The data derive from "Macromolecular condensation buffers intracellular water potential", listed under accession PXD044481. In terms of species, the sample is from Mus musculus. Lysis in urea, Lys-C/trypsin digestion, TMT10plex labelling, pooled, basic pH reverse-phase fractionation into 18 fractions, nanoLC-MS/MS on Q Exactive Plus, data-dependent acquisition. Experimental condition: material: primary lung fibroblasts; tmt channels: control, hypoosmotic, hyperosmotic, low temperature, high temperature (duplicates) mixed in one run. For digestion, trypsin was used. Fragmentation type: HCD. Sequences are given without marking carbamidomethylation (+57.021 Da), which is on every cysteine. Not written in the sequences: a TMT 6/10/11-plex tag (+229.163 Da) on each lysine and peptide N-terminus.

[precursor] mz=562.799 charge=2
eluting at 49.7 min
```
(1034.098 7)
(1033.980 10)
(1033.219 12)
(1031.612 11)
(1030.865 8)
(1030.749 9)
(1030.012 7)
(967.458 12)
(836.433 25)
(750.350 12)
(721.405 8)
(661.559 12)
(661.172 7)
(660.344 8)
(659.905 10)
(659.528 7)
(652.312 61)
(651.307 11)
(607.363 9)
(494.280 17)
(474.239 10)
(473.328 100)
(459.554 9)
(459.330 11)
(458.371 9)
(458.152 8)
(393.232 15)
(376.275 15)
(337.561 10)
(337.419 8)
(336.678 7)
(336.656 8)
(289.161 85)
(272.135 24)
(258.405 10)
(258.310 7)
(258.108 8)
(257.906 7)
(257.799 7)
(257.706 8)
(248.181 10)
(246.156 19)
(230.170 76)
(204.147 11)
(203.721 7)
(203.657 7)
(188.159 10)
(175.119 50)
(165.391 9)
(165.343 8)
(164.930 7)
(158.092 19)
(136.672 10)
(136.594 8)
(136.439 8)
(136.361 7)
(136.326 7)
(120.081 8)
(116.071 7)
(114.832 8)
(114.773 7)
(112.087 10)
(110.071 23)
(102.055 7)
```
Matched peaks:
175.119 y1 +R
289.161 y2 +N
393.232 b1 +Y
494.280 b2 +T
607.363 b3 +L
721.405 b4 +N
836.433 b5 +D
158.092 y1-NH3
272.135 y2-NH3
112.087 Imm-R-NH3
230.170 cleaved tag
First choice: YTLNDNR [98%]
PTMs: only the fixed ones | Chemical formula: C45[13C]4H78N13[15N]O16 | Monoisotopic mass: 1123.5825 Da | Share of listed intensity explained: 35% | Bonds covered: 6 of 6 | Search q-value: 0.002 | Protein: Plexin-B1 (Plxnb1, Q8CJH3) | Position in protein: 1716-1722 | Order not fixed by the main ion series: none